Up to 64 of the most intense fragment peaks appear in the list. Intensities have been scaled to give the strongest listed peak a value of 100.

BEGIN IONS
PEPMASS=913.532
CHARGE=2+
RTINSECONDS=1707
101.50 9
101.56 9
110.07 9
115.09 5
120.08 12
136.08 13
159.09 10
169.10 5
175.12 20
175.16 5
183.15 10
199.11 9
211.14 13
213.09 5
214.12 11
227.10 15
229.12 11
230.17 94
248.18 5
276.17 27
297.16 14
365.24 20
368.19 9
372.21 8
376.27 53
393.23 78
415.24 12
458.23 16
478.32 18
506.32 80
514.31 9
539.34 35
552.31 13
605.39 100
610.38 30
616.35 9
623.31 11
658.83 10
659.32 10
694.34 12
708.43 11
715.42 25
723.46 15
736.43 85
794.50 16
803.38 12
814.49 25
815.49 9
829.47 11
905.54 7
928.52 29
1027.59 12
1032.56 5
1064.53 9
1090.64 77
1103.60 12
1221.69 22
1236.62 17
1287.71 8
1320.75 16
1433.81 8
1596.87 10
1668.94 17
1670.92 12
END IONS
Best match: (tmt)-YIVMPAQALAYK(tmt)
Match confidence: very high
Mods: a TMT 6/10/11-plex tag on the N-terminus and a TMT 6/10/11-plex tag on K12 | Theoretical neutral mass: 1825.0578 Da | Intensity explained: 62% | Measured neutral mass: 1825.049 Da
Peak labels:
* 136.08 = imm. Y
* 169.10 = int PA
* 230.17 = whole tag
* 297.16 = int PAQ
* 365.24 = a1+
* 368.19 = int PAQA
* 376.27 = y1+
* 393.23 = b1+
* 478.32 = a2+
* 506.32 = b2+
* 539.34 = y2+
* 552.31 = int PAQALA
* 605.39 = b3+
* 610.38 = y3+
* 708.43 = a4+
* 723.46 = y4+
* 736.43 = b4+
* 794.50 = y5+
* 1032.56 = b7+
* 1090.64 = y8+
* 1221.69 = y9+
* 1320.75 = y10+

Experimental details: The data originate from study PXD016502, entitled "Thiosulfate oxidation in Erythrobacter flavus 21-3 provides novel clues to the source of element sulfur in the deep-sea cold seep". Derived from Qipengyuania flava. Sample conditions: strain: 21-3; genome: CP032228; material: cells; genotype: wild type; medium: 2216E marine broth in artificial seawater. Protease: trypsin. Spectra from Q Exactive Plus, fragmentation method HCD.